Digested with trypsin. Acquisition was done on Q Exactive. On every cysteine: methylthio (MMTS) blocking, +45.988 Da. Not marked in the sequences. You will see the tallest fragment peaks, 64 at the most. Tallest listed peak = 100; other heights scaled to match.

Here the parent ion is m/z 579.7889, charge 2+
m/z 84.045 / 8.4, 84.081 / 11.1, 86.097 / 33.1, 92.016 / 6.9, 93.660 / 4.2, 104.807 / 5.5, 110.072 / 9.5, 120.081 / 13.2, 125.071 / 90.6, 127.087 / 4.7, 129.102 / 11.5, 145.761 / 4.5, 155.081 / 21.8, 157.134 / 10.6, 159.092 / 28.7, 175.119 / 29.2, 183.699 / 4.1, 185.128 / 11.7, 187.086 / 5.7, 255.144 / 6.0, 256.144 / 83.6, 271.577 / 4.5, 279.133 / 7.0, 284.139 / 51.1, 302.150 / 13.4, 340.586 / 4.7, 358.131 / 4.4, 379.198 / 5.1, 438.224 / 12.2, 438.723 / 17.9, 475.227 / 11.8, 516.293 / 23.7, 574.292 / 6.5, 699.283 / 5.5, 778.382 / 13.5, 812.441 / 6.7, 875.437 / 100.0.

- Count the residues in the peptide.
  It contains 10 residues.

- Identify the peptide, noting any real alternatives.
  PWPGFVANDR
Confidence: confident
Next best: none

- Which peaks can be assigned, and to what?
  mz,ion
175.119,y1
475.227,y4
574.292,y5
778.382,y7
875.437,y8
438.224,y8 2+
284.139,b2
279.133,y5-NH3 2+
256.144,a2
127.087,PG-CO internal
155.081,PG internal
302.150,PGF internal
120.081,F immonium
159.092,W immonium

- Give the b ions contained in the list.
  b2.

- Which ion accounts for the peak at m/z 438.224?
  m/z 438.224 corresponds to y8 2+, i.e. the last 8 residues (PGFVANDR), charge 2+.